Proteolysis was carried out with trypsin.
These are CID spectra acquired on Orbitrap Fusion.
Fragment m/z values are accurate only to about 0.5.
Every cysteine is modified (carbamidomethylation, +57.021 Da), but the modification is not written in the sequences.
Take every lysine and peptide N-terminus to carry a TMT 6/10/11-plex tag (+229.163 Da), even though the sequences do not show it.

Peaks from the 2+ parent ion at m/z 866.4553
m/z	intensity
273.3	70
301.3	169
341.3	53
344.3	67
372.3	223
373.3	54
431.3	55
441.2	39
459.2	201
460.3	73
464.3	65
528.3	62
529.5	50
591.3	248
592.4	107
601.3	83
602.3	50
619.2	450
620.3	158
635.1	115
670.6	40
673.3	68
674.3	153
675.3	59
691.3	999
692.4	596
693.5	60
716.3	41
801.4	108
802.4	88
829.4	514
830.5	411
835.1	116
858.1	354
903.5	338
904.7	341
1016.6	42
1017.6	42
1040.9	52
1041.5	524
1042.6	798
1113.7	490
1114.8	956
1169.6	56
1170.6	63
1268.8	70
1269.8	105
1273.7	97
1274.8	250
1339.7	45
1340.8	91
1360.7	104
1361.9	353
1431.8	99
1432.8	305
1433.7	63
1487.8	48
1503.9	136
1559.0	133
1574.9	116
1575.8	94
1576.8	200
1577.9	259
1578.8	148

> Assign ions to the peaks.
ion	m/z
y4	464.3
y6 +QV	691.3
y8 +PD	903.5
y9 +L	1016.6
y10 +P	1113.7
y11 +C	1273.7
y12 +S	1360.7
y13 +A	1431.8
b1 +A	301.3
b2 +A	372.3
b3 +S	459.2
b4 +C	619.2
b5 +P	716.3
b6 +L	829.4
b8 +PD	1041.5
b9 +Q	1169.6
b10 +V	1268.8
b11 +A	1339.7
y6-18	673.3
y6-17	674.3
b3-18	441.2
b4-18	601.3
a1	273.3
a2	344.3
a3	431.3
a4	591.3
a6	801.4
b2 iso1	373.3
b3 iso1	460.3
b4 iso1	620.3
y6-17 iso1	675.3

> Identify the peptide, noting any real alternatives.
1. AASCPLPDQVAFAR, 99%